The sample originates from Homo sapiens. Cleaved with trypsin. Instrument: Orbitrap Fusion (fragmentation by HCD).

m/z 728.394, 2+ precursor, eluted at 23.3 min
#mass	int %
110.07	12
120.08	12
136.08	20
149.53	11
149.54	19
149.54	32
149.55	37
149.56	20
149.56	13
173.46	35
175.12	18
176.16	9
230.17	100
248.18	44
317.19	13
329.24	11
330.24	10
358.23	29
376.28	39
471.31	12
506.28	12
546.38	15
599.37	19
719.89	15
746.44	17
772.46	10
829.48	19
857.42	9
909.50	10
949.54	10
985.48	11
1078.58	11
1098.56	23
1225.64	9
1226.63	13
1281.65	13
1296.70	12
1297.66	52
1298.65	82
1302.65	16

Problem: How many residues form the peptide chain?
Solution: It contains 10 residues.

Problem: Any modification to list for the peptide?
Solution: Modified: yes (a TMT 6/10/11-plex tag on the N-terminus).

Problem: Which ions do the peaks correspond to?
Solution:
F immonium	120.08
Y immonium	136.08
y1	175.12
tag ion	230.17
y3	317.19
a1	330.24
b1	358.23
b2	471.31
b3	599.37
b4	746.44
y7	857.42
b5	909.50
y8	985.48
y9	1098.56

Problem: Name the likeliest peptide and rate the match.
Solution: (+229.16)-QLQFYTEAAR (99%)

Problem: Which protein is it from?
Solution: Coiled-coil and C2 domain-containing protein 1A (CC2D1A, Q6P1N0), residues 912 to 921.

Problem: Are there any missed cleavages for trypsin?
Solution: Count: 0.

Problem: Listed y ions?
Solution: y1, y3, y7, y8 and y9.

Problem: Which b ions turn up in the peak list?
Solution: b1, b2, b3, b4 and b5.